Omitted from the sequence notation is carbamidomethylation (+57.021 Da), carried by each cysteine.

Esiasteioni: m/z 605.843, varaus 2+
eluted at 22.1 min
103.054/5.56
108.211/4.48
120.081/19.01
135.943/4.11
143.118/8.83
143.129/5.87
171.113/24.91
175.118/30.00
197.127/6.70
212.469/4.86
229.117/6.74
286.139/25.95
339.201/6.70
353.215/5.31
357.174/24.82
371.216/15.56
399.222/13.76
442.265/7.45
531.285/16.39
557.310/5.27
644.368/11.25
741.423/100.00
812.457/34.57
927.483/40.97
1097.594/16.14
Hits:
1. LGLDAPLGAIDR - very high
PTMs: none; Formula: C53H91N15O17; Theoretical neutral mass: 1209.6717 Da; Share of listed intensity explained: 85%; Residues whose order the peaks leave open: G8-D11
Fragment matches: 143.118 -> a2, 171.113 -> b2, 175.118 -> y1, 229.117 -> internal-LD, 286.139 -> internal-GLD, 339.201 -> internal-APLG, 357.174 -> internal-GLDA, 371.216 -> y7 2+, 399.222 -> b4, 531.285 -> y5, 644.368 -> y6, 741.423 -> y7, 812.457 -> y8, 927.483 -> y9, 1097.594 -> y11

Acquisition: Peptides were generated by digestion with trypsin. Instrument: Q Exactive HF; fragmentation: HCD.